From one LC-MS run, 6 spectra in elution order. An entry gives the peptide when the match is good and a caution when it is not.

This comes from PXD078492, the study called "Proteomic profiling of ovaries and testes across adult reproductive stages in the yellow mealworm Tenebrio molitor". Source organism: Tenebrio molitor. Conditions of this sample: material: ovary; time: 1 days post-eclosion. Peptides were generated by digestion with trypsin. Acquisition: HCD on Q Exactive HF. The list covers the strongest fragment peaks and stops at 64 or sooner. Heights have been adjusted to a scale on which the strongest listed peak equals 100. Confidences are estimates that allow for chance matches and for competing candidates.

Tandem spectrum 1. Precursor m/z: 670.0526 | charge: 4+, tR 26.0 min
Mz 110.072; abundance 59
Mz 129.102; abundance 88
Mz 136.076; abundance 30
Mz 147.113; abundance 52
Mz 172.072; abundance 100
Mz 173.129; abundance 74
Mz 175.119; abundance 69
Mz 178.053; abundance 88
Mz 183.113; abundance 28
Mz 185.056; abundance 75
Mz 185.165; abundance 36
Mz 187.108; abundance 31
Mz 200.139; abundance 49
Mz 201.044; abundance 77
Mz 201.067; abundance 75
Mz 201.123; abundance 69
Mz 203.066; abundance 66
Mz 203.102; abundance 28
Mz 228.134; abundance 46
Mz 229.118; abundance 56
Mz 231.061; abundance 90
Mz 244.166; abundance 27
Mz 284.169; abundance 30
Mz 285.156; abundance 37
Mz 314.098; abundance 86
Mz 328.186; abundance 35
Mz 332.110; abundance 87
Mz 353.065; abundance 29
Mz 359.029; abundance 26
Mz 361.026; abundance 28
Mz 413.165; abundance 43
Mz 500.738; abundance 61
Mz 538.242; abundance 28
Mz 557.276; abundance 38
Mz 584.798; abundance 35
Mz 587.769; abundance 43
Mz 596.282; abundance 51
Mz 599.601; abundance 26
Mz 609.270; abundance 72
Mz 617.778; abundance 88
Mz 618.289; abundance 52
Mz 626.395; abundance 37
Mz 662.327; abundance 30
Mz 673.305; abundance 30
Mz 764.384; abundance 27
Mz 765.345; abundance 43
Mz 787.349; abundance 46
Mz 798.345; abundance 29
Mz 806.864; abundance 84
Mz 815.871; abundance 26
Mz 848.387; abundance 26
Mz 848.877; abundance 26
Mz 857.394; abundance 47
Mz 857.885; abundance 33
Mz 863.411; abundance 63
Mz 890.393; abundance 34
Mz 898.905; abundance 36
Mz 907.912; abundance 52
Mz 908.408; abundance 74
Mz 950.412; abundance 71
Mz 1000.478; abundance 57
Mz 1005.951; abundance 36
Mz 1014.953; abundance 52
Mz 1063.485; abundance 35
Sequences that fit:
1) DDTVID(+57.02)VTMTGQQSHEQEQGHHK: 25%
2) DDTVIDVTM(+57.02)TGQQSHEQEQGHHK: 10%
Measured neutral mass: 2676.181 Da
Explained peaks (top candidate):
231.061  b2
129.102  y1-H2O
332.110  b3
314.098  b3-H2O
806.864  y14-H2O 2+
203.066  a2
863.411  y7
110.072  imm. H
147.113  y1
413.165  b4-H2O
765.345  y13 2+
284.169  y2
815.871  y14 2+

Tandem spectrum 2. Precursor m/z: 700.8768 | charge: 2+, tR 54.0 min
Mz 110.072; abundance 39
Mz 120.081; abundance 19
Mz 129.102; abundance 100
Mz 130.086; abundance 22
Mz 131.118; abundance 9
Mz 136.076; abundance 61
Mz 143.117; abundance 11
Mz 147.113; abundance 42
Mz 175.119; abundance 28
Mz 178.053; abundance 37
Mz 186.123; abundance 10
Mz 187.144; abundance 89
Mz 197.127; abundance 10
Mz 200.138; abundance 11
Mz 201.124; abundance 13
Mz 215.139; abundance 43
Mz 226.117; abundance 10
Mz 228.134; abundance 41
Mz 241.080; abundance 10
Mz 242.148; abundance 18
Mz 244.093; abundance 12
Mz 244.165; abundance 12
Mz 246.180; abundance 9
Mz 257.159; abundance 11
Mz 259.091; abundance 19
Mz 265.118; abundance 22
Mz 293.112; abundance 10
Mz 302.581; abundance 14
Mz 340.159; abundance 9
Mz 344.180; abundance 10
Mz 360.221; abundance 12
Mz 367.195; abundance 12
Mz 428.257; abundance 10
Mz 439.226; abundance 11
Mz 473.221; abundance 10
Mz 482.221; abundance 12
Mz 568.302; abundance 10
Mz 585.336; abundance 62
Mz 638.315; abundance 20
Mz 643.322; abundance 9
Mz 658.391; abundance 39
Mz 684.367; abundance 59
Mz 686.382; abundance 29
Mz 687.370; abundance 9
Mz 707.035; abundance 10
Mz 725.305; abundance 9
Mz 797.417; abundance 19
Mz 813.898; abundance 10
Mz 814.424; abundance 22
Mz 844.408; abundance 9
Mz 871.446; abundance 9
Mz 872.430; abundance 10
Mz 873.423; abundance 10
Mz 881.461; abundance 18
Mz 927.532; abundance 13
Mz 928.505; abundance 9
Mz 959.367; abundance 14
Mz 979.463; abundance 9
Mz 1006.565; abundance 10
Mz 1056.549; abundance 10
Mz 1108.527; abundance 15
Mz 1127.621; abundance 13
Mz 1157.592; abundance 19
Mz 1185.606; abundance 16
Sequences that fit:
1) TLEELQTPQNVK isolated at M+1: 99%
Matched intensity: 40% | Cleavages seen: 8 of 11 | Source protein: Protein C10 (GEV33_007148, A0A8J6HJ80) | Organism: Tenebrio molitor | Measured neutral mass: 1399.739 Da (M+1 peak)
Explained peaks:
129.102  y1-H2O
187.144  a2
585.336  y5
215.139  b2
147.113  y1
686.382  y6
130.086  y1-NH3
797.417  b7-H2O
1185.606  y10
927.532  y8
360.221  y3
439.226  int(PQNV)
473.221  b4
568.302  b5-H2O
1056.549  y9
344.180  b3
197.127  b2-H2O
246.180  y2
340.159  int(PQN)

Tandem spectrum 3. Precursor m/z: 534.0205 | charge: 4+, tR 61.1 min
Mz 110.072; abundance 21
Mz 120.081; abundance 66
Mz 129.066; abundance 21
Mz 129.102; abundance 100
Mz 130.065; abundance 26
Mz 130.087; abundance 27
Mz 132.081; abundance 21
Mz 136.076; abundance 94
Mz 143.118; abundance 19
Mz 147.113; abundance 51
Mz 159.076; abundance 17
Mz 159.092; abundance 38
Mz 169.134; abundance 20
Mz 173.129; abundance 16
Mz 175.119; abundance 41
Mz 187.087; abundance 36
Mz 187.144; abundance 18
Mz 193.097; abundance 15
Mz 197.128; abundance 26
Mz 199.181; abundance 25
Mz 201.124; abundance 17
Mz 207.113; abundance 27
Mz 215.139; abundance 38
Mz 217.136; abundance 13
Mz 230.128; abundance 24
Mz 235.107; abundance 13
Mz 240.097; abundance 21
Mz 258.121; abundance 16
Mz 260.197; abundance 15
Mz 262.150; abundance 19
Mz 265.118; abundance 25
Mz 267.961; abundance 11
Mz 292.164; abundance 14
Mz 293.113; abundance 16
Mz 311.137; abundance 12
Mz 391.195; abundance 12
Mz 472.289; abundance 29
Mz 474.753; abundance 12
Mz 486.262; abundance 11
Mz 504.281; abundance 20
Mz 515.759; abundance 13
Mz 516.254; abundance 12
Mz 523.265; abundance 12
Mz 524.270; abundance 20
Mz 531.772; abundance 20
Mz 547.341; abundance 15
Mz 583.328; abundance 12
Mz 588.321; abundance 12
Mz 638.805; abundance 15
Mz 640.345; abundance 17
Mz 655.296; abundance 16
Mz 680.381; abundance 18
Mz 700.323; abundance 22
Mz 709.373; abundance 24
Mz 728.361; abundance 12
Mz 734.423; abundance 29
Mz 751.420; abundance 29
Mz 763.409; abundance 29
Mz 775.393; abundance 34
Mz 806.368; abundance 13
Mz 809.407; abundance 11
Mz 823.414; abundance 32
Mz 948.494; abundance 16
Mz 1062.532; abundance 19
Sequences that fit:
1) AWGGKDENVINGQSELMKR isolated at M+1: 90%
Matched intensity: 17% | Cleavages seen: 7 of 18 | Source protein: Fructose-bisphosphate aldolase (GEV33_013695, A0A8J6LDK0) | Organism: Tenebrio molitor | Measured neutral mass: 2132.053 Da (M+1 peak)
Explained peaks:
175.119  y1
159.092  imm. W
763.409  y6
230.128  a2
531.772  y9 2+
1062.532  y9
258.121  b2
948.494  y8
547.341  y4
523.265  y9-NH3 2+
588.321  y10 2+
474.753  y8 2+

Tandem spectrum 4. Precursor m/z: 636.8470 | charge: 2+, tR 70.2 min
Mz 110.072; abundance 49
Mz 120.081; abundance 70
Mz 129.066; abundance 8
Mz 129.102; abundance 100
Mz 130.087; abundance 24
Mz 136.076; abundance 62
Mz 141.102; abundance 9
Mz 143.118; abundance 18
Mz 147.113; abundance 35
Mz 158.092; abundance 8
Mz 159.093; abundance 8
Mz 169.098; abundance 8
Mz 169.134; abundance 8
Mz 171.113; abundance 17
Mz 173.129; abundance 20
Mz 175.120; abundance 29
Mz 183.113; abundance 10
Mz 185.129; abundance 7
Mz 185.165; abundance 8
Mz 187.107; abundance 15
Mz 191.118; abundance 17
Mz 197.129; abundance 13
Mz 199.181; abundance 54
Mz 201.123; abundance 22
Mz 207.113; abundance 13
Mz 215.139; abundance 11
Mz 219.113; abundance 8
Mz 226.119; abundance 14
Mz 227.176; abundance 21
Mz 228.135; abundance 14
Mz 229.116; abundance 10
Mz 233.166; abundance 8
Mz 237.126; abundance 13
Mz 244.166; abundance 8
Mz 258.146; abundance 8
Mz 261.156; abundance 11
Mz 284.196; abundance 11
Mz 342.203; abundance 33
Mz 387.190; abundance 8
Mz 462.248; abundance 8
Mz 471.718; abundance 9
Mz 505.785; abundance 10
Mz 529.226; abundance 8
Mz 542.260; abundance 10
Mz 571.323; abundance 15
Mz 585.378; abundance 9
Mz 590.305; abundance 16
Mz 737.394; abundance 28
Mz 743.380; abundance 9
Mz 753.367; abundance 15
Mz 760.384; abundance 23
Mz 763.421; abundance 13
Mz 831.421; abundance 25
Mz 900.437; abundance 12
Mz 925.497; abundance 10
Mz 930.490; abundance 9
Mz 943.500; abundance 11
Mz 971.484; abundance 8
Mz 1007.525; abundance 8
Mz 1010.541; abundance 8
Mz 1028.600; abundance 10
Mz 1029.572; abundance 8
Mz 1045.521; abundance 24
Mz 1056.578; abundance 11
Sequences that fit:
1) LLDVAGANLEEK isolated at M+1: 90%
Matched intensity: 34% | Cleavages seen: 5 of 11 | Source protein: Xylulose kinase (GEV33_006386, A0A8J6HKP8) | Organism: Tenebrio molitor | Measured neutral mass: 1271.679 Da (M+1 peak)
Explained peaks:
129.102  y1-H2O
199.181  a2
147.113  y1
342.203  b3
831.421  y8
130.087  y1-NH3
1045.521  y10
760.384  y7
227.176  b2
228.135  int(VAG)
930.490  y9
258.146  y2-H2O
387.190  y3-H2O

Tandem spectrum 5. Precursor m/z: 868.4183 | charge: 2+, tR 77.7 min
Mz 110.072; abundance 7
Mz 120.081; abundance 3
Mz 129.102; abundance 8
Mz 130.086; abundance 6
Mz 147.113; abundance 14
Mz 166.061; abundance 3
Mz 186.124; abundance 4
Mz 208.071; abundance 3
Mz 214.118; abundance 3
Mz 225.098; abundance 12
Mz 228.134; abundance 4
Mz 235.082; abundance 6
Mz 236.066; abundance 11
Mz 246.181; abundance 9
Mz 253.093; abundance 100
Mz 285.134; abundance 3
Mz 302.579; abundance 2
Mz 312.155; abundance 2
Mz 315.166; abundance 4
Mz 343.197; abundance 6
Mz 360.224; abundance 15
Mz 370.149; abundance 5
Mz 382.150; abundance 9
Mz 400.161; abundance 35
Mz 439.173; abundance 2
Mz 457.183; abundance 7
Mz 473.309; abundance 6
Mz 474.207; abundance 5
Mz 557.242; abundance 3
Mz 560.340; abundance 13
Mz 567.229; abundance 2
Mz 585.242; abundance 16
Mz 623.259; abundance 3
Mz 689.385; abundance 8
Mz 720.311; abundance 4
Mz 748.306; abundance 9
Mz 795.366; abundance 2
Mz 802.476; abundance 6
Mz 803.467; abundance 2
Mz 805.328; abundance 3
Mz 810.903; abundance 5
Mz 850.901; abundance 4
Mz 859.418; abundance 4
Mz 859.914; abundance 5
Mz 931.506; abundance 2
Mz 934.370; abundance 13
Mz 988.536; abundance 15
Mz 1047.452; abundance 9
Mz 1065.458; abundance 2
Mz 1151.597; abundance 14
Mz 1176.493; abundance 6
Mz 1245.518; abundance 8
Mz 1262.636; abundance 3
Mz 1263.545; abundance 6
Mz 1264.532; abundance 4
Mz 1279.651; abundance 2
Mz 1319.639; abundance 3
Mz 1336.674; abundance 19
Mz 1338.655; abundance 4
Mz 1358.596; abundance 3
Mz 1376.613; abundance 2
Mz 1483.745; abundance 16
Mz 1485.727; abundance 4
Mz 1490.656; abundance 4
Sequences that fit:
1) KGQDD(+57.02)M(+15.99)WITLEQAK: 15%
2) KGQD(+57.02)DM(+15.99)WITLEQAK: 15%
Measured neutral mass: 1734.822 Da
Explained peaks (top candidate):
988.536  y8
147.113  y1
934.370  b7
748.306  b6
1047.452  b8
689.385  y6
129.102  y1-H2O
130.086  y1-NH3
802.476  y7
859.914  precursor-NH3 2+
859.418  precursor-H2O 2+
186.124  b2
795.366  b13 2+

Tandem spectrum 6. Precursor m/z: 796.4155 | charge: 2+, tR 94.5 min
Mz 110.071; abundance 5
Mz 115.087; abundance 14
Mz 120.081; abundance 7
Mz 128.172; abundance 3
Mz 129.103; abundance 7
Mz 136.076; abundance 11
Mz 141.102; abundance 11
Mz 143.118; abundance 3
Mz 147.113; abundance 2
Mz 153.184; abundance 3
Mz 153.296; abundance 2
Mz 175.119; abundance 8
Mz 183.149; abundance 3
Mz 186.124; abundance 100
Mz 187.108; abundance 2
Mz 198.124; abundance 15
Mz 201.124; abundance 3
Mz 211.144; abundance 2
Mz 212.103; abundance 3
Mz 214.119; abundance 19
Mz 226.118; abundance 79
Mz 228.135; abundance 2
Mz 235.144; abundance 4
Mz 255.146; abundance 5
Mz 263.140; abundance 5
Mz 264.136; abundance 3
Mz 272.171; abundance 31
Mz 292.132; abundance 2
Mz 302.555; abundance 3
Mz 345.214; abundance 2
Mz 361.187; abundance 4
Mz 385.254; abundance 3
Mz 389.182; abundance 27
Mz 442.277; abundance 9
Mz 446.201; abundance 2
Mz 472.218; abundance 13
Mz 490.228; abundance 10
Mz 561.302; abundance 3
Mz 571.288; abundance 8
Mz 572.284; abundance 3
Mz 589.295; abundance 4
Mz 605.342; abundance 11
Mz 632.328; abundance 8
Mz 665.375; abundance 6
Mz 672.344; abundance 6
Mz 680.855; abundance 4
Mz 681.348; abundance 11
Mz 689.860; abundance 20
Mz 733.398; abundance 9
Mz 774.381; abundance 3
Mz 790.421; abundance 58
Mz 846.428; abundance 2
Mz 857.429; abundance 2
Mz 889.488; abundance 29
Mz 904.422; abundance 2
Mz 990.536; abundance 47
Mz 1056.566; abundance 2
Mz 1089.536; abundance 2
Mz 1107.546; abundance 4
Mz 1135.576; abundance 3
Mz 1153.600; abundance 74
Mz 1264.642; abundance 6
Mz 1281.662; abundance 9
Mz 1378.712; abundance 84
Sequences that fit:
1) (+57.02)-GVPQYTVGQYGIPR: 70%
Measured neutral mass: 1590.816 Da
Explained peaks:
186.124  a2
1378.712  y12
226.118  int(PQ)
1153.600  y10
790.421  y7
990.536  y9
272.171  y2
889.488  y8
389.182  int(PQY)
689.860  y12 2+
214.119  b2
198.124  int(PQ-CO)
136.076  imm. Y
681.348  y12-NH3 2+
605.342  y5
490.228  int(PQYT)
733.398  y6
442.277  y4
1281.662  y11
632.328  y11-H2O 2+
175.119  y1
1264.642  y11-NH3
255.146  y2-NH3
589.295  int(PQYTV)
680.855  y12-H2O 2+
201.124  int(TV)
183.149  int(IP-CO)
264.136  int(QY-CO)
385.254  y3
292.132  int(QY)
211.144  int(IP)